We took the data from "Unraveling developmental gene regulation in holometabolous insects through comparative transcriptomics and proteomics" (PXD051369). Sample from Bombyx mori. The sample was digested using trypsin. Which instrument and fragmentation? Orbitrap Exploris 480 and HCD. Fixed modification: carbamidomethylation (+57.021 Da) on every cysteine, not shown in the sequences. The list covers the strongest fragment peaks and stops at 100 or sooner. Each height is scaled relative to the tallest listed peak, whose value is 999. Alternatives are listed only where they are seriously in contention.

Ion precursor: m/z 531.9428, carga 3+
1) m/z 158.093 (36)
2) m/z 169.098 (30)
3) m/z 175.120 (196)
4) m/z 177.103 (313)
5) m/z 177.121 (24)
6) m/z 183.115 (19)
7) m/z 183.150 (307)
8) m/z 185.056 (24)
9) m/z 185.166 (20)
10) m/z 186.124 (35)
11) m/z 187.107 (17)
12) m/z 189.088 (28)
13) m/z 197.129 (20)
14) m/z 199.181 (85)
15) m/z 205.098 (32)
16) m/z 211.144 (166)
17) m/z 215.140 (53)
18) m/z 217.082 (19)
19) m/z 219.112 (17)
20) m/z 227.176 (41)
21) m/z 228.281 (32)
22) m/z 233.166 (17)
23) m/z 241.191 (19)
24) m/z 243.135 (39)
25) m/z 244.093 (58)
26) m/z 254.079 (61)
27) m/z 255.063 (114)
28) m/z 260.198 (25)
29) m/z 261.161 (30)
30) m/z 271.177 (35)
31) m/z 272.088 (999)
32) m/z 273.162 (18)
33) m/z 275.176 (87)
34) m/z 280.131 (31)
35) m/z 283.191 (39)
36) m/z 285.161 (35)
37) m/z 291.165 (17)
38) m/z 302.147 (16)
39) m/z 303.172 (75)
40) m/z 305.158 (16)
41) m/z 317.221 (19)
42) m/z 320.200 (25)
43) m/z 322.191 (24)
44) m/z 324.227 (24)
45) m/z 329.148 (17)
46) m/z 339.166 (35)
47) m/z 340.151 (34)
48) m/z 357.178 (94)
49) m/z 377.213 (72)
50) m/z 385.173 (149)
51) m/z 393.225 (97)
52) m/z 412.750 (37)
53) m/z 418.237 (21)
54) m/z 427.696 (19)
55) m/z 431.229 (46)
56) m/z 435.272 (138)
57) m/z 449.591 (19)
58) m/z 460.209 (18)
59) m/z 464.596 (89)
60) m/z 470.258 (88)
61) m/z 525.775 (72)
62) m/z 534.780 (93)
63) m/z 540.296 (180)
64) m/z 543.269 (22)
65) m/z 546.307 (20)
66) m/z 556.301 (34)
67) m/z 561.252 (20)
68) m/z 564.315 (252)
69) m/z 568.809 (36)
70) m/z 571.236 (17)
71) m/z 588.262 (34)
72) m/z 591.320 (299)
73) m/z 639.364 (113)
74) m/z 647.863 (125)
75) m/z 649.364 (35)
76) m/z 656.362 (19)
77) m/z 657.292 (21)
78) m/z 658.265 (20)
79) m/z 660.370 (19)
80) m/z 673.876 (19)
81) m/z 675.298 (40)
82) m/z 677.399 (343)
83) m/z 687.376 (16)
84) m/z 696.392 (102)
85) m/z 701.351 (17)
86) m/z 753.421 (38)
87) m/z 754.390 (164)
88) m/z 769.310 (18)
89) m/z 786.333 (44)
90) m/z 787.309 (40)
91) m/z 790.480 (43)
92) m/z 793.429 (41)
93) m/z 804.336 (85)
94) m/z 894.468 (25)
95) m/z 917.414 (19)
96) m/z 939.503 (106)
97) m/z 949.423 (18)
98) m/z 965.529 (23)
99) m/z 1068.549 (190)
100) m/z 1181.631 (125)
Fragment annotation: y1-NH3 = 158.093 | y1 = 175.120 | a2 = 189.088 | b2 = 217.082 | y2-NH3 = 271.177 | b6-H2O 2+ = 329.148 | internal NEL-H2O = 339.166 | internal NEL = 357.178 | y3 = 435.272 | b4 = 460.209 | internal NELL = 470.258 | y4-H2O = 546.307 | b5 = 561.252 | y4 = 564.315 | b6-H2O = 657.292 | b6-NH3 = 658.265 | y5-NH3 = 660.370 | b6 = 675.298 | y5 = 677.399 | b12-H2O 2+ = 701.351 | b7-H2O = 786.333 | b7-NH3 = 787.309 | y6 = 790.480 | b7 = 804.336 | b8 = 917.414
Best match: DTKDTNELLEFLR (99%)
Calculated mass: 1592.8046 Da; Precursor error: +1.2 ppm; Cleavages seen: 9 of 12; Neutral mass: 1592.807 Da